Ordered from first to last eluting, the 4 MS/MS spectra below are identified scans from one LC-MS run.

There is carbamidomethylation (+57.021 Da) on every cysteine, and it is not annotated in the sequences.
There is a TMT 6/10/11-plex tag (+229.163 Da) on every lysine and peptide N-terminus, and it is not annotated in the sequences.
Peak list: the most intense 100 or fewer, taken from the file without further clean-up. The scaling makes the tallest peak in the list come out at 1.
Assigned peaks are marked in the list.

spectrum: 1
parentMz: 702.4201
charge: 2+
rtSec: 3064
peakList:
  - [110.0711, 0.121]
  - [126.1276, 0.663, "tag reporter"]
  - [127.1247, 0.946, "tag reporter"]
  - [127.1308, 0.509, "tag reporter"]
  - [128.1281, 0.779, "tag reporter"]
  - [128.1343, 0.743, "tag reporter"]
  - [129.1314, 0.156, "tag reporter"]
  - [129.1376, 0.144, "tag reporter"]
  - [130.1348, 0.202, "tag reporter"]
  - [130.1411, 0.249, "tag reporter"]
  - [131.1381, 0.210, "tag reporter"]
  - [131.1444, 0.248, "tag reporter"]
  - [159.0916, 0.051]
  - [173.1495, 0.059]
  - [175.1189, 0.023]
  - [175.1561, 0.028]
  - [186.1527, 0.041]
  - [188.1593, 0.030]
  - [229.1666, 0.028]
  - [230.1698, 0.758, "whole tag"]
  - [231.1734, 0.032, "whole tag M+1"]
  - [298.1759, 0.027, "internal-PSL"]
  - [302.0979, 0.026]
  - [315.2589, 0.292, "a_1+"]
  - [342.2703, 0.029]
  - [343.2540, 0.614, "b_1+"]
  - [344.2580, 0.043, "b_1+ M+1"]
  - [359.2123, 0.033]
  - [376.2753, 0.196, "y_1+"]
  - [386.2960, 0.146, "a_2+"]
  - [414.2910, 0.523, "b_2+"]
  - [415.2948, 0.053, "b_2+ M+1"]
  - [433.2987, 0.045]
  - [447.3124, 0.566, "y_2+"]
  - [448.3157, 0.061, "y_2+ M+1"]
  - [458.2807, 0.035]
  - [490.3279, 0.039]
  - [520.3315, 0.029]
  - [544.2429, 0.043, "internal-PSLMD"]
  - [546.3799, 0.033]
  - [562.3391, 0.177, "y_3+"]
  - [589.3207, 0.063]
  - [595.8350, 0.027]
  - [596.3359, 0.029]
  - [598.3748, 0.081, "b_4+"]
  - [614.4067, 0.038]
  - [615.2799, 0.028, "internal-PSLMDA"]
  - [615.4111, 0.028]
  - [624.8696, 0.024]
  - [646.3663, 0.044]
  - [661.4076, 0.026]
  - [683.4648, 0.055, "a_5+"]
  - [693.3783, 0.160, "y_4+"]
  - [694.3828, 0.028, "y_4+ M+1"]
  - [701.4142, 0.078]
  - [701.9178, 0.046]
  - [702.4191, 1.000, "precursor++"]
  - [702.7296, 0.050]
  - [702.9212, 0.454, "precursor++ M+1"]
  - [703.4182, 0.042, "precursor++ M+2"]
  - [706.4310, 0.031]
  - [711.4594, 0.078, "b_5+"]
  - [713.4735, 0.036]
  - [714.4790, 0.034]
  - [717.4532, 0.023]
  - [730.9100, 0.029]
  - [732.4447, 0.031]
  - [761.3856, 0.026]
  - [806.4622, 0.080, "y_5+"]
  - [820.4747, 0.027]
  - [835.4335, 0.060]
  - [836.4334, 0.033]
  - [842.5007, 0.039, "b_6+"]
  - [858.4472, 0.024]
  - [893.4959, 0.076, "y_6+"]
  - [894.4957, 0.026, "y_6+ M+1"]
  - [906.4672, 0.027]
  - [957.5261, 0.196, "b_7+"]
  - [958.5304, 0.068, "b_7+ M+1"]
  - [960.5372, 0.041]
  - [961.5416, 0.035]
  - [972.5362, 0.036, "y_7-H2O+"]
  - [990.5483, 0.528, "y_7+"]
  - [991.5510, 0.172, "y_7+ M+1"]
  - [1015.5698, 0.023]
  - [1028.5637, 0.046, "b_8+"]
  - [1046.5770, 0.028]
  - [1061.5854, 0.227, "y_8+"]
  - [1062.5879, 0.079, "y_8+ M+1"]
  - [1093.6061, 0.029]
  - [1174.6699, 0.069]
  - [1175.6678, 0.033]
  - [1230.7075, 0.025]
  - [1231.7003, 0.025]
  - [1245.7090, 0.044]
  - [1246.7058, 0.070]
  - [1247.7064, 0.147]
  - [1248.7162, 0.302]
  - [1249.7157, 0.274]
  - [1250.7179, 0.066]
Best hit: LAPSLMDAK, firm
Intensity explained: 82%
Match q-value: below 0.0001

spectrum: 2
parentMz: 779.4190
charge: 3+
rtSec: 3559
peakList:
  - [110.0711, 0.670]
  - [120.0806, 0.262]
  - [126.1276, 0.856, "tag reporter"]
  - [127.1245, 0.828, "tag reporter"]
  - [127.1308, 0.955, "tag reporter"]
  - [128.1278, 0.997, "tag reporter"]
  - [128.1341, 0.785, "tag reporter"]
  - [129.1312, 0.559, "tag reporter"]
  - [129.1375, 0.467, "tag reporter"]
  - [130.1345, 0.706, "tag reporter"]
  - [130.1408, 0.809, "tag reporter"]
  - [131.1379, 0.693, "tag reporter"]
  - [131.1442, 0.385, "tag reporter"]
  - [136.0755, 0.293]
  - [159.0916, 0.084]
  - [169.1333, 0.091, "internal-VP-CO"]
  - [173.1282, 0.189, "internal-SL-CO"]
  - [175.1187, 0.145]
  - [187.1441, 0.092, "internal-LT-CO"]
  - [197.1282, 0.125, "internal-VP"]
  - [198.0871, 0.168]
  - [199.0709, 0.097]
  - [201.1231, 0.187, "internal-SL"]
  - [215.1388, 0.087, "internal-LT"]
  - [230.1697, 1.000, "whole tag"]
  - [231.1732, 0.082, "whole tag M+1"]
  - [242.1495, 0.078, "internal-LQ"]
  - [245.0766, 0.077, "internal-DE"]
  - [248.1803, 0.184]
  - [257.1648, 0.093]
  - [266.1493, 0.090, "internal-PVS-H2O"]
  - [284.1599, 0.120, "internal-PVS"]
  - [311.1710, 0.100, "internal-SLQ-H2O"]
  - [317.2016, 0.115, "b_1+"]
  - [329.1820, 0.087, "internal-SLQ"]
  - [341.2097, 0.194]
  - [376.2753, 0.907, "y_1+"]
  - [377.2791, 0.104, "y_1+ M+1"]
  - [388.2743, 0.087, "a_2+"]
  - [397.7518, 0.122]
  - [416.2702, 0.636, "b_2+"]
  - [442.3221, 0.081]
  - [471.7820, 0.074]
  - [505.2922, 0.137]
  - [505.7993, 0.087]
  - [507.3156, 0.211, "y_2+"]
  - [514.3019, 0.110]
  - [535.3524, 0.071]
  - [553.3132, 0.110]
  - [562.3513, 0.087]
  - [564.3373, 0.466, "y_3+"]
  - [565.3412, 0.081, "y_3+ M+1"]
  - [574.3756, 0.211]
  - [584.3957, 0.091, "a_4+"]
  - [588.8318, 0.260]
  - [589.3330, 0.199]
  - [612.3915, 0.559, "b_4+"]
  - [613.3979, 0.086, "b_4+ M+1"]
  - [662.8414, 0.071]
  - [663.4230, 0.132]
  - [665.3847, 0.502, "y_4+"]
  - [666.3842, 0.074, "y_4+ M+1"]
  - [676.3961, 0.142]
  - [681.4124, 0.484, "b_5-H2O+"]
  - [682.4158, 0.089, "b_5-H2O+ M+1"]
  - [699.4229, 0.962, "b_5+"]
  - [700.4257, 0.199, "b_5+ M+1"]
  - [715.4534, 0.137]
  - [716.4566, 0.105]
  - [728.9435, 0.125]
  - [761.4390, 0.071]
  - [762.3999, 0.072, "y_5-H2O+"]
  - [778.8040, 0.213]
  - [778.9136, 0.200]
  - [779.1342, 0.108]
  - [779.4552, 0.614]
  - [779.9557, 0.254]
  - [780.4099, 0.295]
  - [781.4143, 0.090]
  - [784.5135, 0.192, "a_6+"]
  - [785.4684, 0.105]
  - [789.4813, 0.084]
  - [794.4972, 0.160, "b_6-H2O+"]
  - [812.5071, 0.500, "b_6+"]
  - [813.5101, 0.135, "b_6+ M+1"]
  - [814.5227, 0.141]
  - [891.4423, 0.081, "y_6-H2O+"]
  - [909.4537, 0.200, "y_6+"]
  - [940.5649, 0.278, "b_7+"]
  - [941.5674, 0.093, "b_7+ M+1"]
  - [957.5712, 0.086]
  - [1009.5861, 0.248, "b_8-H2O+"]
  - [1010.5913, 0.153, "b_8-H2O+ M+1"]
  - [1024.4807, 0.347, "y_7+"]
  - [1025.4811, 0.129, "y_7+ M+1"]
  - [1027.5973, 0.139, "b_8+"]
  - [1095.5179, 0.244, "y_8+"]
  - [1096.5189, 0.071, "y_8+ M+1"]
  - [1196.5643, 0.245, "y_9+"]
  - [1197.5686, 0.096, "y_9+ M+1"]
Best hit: SVPVSLQSLTADEDTGMK, firm
Intensity explained: 74%
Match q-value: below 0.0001

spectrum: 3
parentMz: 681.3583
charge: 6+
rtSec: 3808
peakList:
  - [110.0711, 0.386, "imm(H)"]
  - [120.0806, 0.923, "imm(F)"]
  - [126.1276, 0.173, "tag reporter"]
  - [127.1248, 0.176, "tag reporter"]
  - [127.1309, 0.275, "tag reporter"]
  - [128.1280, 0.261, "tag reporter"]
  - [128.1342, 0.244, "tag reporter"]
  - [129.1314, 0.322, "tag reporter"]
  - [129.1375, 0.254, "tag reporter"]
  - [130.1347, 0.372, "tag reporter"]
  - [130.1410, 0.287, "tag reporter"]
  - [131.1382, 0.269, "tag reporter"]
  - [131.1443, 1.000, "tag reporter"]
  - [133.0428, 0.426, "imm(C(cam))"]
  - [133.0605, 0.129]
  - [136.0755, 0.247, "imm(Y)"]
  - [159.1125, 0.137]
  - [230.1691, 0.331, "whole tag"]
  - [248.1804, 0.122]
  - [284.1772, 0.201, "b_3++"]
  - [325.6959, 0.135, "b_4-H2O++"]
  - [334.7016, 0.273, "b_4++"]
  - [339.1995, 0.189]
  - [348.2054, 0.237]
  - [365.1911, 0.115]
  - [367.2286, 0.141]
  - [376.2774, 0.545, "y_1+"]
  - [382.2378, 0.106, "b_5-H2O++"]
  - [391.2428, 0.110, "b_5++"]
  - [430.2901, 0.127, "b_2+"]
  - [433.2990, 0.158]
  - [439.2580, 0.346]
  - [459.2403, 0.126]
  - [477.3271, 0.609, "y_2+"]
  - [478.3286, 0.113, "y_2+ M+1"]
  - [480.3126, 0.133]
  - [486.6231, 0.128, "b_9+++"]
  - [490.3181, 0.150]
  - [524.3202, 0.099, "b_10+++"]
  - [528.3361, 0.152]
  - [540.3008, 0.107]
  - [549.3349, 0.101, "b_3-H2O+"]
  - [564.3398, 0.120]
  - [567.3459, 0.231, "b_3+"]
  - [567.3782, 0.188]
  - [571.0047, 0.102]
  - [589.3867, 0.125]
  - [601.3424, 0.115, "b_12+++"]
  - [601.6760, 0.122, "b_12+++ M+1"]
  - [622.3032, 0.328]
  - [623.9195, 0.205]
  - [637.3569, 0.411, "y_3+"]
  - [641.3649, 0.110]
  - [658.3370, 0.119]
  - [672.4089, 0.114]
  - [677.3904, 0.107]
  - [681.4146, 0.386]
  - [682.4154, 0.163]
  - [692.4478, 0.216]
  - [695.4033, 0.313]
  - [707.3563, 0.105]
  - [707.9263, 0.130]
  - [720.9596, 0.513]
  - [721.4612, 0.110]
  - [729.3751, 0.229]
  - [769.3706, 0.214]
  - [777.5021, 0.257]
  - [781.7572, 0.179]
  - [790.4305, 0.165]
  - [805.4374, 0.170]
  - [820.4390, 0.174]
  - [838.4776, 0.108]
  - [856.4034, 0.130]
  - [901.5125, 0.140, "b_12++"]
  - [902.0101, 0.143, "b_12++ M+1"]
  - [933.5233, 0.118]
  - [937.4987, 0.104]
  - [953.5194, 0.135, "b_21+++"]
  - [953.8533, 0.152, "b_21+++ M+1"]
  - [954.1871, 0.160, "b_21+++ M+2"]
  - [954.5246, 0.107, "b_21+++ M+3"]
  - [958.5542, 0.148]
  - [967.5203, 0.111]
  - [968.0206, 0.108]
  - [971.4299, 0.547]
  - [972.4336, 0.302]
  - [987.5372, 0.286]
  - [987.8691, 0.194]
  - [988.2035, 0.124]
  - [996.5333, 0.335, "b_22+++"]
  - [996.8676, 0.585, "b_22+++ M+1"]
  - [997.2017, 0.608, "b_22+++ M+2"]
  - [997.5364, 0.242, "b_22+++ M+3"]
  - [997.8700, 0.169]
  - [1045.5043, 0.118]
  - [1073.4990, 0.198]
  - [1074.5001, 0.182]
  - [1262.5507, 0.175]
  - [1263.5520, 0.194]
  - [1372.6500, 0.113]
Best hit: SLHTLFGDKLCAIPNLRENYGELADCCTK, firm
Intensity explained: 53%
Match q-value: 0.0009

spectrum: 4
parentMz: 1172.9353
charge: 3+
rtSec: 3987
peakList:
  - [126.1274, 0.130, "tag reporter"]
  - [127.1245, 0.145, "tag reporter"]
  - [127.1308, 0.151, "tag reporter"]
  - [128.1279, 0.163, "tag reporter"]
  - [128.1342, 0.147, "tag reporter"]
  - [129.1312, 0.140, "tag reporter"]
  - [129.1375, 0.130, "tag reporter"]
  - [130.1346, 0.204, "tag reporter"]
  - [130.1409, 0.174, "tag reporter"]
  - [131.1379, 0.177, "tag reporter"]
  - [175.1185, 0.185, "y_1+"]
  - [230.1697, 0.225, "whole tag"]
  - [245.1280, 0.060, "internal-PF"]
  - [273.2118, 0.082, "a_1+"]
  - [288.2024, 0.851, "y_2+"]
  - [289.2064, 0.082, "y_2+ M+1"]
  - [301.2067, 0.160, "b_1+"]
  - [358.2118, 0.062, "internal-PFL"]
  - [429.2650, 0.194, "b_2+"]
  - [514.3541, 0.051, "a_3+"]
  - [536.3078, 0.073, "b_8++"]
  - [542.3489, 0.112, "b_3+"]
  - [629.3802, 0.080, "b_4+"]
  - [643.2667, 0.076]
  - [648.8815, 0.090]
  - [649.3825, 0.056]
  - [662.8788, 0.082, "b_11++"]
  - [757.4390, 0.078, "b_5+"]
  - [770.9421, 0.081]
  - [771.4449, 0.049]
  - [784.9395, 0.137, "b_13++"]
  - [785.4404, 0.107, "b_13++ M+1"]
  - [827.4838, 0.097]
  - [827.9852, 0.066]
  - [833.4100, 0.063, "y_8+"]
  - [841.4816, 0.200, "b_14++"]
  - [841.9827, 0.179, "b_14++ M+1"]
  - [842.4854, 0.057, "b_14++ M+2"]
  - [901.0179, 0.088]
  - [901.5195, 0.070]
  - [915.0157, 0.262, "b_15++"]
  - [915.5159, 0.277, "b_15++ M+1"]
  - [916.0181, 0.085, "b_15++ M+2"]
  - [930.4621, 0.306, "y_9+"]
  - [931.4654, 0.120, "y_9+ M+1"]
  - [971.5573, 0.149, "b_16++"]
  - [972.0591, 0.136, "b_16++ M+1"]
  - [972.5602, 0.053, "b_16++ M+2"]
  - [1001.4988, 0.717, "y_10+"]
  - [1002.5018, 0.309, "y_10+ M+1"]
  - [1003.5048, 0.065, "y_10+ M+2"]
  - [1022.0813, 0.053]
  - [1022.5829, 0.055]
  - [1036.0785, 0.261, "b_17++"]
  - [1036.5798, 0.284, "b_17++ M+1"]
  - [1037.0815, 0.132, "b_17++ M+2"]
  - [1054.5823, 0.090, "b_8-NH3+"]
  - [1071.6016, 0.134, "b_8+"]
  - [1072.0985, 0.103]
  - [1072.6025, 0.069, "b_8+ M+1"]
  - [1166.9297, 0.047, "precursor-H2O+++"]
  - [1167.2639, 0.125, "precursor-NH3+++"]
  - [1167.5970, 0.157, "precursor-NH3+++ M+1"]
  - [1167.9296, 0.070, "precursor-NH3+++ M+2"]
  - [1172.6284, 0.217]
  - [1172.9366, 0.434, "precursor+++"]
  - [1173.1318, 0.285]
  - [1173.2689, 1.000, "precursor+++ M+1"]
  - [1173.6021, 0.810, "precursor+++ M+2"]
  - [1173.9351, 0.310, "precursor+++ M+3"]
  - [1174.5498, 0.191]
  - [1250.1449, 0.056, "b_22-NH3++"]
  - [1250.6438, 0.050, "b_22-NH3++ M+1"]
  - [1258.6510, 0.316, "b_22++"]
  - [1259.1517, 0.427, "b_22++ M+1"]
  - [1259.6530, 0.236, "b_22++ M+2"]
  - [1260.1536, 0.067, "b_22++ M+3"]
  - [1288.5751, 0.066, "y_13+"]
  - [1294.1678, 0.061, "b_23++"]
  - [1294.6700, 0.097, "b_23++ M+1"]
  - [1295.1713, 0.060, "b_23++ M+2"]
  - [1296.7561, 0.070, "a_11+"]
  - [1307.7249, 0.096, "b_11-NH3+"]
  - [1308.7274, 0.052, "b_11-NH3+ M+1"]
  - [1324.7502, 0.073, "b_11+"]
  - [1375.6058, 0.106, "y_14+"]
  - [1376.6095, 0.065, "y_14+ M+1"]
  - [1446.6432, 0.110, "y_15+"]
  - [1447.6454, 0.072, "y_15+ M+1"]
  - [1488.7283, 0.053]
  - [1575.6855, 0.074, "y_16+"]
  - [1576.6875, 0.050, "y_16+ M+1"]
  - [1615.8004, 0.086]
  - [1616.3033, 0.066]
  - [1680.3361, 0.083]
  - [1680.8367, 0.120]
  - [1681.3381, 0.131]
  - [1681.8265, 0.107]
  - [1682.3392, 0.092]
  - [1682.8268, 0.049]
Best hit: AQLSQGTRPGVPFLFLEASDGDAPGTANSDLR, firm
Intensity explained: 85%
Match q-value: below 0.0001

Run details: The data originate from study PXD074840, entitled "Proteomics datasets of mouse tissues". The sample was prepared from Mus musculus. Tissue-resolved proteome and N-glycoproteome atlas of adult male and female C57BL/6N mice across many tissues. Each tissue was analysed as a TMT 11-plex set of five males and five females plus a pooled reference. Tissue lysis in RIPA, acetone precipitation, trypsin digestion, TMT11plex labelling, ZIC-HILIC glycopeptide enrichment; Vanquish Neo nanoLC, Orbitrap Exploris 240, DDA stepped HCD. Conditions of this sample: strain: C57BL/6N; sex: male and female mixed in TMT set. enzyme=trypsin. Which instrument and fragmentation? Orbitrap Exploris 240 and HCD.